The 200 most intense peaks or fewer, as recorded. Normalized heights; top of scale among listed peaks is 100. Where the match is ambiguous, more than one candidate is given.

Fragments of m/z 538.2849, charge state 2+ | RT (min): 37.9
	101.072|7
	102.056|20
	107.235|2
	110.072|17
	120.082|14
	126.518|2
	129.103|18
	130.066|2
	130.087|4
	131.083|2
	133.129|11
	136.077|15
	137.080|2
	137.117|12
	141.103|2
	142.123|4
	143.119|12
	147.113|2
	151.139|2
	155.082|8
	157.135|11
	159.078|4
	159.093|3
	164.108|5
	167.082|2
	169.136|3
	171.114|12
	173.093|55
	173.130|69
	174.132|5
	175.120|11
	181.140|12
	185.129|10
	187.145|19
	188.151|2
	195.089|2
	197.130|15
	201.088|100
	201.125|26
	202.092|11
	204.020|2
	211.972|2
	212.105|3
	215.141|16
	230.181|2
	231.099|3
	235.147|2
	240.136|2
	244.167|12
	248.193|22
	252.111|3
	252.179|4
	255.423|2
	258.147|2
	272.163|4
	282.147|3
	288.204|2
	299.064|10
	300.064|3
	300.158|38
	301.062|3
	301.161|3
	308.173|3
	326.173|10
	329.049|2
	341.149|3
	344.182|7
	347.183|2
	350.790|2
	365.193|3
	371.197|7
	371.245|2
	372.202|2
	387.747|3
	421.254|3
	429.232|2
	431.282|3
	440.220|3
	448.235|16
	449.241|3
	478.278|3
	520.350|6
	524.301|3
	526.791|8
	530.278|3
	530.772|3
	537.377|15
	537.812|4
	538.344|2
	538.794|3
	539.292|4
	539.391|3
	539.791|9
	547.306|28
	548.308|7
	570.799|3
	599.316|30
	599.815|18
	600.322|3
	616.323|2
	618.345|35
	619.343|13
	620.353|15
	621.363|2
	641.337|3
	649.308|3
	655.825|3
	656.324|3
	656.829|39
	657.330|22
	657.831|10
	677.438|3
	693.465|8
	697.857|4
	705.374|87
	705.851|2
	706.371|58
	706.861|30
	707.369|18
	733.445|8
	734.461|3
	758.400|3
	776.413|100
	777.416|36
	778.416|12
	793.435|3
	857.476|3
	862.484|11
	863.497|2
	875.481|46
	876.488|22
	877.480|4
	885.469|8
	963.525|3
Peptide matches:
* AEVASAVC[Carbamidomethyl]LR (confidence 99%)
Modifications: carbamidomethylation on C8
Formula: C44H78N14O15S
Mass error: +5.6 ppm
Share of listed intensity explained: 51%
Protein: Dual E2 ubiquitin-conjugating enzyme/E3 ubiquitin-protein ligase BIRC6 (BIRC6, Q9NR09)
Residues: 3272-3281
Organism: Homo sapiens
Stretches of unproven order: A1-E2
Interpreted peaks: Imm-E (102.056); internal-AS-CO (131.083); internal-VA-CO (143.119); internal-AS (159.078); internal-VA (171.114); a2 (173.093); y1 (175.120); b2 (201.088); b2 iso1 (202.092); internal-VAS-H2O (240.136); internal-VAS (258.147); a3 (272.163); b3-H2O (282.147); y2 (288.204); b3 (300.158); b3 iso1 (301.161); y6-H2O^2+ (344.182); b4 (371.197); b4 iso1 (372.202); b5-H2O (440.220); y3 (448.235); y3 iso1 (449.241); y4-NH3 (530.278); y4 (547.306); y4 iso1 (548.308); y5 (618.345); y5 iso1 (619.343); y6 (705.374); y6 iso1 (706.371); y6 iso2 (707.369); y7-H2O (758.400); y7 (776.413); y7 iso1 (777.416); y7 iso2 (778.416); y8-H2O (857.476); y8 (875.481); y8 iso1 (876.488)

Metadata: Derived from Homo sapiens. Experimental condition: extract: whole proteome; method: triplex SILAC (light/medium/heavy), basic reversed-phase fractionation, Q Exactive; silac mix: light DMSO, medium lenalidomide 1 uM, heavy lenalidomide 10 uM; fraction: 20. The peptides result from digestion with trypsin. MS2 fragmentation method: HCD.